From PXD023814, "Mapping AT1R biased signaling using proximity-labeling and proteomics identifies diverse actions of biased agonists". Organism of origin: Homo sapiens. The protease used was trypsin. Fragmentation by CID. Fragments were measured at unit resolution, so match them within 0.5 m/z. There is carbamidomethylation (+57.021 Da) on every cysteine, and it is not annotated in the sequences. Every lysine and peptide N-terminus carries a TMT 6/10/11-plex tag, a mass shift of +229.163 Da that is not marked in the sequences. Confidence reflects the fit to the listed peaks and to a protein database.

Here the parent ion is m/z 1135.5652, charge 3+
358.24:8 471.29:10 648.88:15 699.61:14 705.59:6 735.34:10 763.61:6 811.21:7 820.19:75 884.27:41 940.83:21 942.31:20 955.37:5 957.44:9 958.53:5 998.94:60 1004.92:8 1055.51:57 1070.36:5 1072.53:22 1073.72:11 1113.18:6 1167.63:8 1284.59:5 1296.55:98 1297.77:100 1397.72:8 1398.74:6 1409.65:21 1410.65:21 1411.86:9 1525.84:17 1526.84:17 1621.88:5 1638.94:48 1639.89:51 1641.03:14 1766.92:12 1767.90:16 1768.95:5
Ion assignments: 1296.55 y11, 820.19 b12++, 998.94 b15++, 1055.51 b16++ or b7-NH3, 1639.89 b12 isotope, 1638.94 b12, 884.27 y15++, 1072.53 b7, 1410.65 y24++, 1409.65 y12, 940.83 y16++, 942.31 b14++, 1525.84 b11, 1526.84 b11 isotope, 1767.90 y15 isotope, 648.88 y11++, 699.61 b4 or b10++, 1766.92 y15, 1073.72 b7 isotope, 471.29 y4-NH3, 735.34 y6, 957.44 b6, 1397.72 b10, 1004.92 y17++, 705.59 y12++, 763.61 b11++, 1398.74 b10 isotope, 1284.59 b9, 1070.36 y9, 955.37 y8, 958.53 b6 isotope, 1621.88 b12-NH3
Proposed peptides: {"EVQLEEDPDLQLPFLLPEDGYSCDVVR": "99%"}
Modifications: only the fixed ones
Elemental formula: C148[13C]4H235N34[15N]O51S
Error: +1.2 ppm
Cleavages seen: 13 of 26
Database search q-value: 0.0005
Observed mass: 3403.674 Da
Order not shown by the fragments: E1-Q3, L4-E6, P8-D9, P13-F14, P17-E18, G20-Y21, S22-R27